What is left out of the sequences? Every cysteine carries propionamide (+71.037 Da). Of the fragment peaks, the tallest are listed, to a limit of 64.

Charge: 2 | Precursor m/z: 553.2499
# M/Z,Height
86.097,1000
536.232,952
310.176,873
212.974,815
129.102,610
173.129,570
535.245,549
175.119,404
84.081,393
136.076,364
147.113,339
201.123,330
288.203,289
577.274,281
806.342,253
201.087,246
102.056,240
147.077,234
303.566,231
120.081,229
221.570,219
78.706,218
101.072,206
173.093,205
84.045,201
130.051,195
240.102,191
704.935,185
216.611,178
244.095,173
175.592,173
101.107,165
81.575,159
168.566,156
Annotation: 86.097 is imm. L/I | 175.119 is y(1) | 288.203 is y(2) | 577.274 is y(4) | 806.342 is y(6) | 201.087 is b(2) | 102.056 is a(1) | 173.093 is a(2) | 84.045 is imm. E-H2O
Assignment: EAVNDCDIR
Certainty: firm, 99%
Chemical formula: C43H72N14O18S
Error: -1.6 ppm
Matched intensity: 26%
Backbone bonds with an ion: 5 of 8
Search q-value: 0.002
Protein match: ADAM metallopeptidase domain 22 (ADAM22, F1MY31)
Location: 507-515
Organism: Bos taurus
Precursor neutral mass: 1104.485 Da
Residues whose order the peaks leave open: E1-A2, N4-D5, C6-D7

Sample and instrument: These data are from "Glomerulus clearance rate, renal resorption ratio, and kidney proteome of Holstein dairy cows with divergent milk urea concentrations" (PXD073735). The biological source of the sample is Bos taurus. Sample conditions: strain: German Holstein; material: kidney cortex and medulla; medium: total mixed ration, 15% crude protein. enzyme=trypsin. The data come from Q Exactive HF.